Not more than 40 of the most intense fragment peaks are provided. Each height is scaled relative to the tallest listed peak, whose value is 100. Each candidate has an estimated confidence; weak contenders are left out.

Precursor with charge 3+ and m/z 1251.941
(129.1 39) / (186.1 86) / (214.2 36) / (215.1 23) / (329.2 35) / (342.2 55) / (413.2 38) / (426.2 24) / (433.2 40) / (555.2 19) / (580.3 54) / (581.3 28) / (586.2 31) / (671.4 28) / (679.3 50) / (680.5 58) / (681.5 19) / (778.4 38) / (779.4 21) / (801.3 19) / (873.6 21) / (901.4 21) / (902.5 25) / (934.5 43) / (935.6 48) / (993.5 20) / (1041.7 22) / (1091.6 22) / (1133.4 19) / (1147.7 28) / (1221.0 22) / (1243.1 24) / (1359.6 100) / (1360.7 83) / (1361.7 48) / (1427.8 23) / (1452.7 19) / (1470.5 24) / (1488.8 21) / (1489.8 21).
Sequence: NVQAEEMVEFSSGLKGMSLNLEPDNVGVVVFGNDK at M+1 (45%); or NVQAEEMVEFSSGLKGMSLN[Deamidated]LEPDNVGVVVFGNDK (30%)
Observed mass: 3752.801 Da (M+1 peak)
Annotated peaks under the best match:
1359.6 → y13
186.1 → a2
680.5 → y13++
342.2 → b3
580.3 → y5
679.3 → y6
934.5 → y9
433.2 → y4
129.1 → y1-H2O
778.4 → y7
413.2 → b4
214.2 → b2
671.4 → b6 or y13-H2O++
1147.7 → y11
581.3 → y5 13C
901.4 → b8
1488.8 → y14
779.4 → y7 13C
1489.8 → y14 13C
1133.4 → b21++
801.3 → y15++ or y23+++

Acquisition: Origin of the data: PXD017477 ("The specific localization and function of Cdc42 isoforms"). Source species: Homo sapiens. Experimental condition: strain: HEK; material: cell lysate; extract: GFP-Trap immunoprecipitation, on-bead trypsin/LysC digest; time: 2 days after transfection. For digestion, trypsin was used. Setup: Orbitrap Fusion, HCD. Fragments were measured at unit resolution, so match them within 0.5 m/z.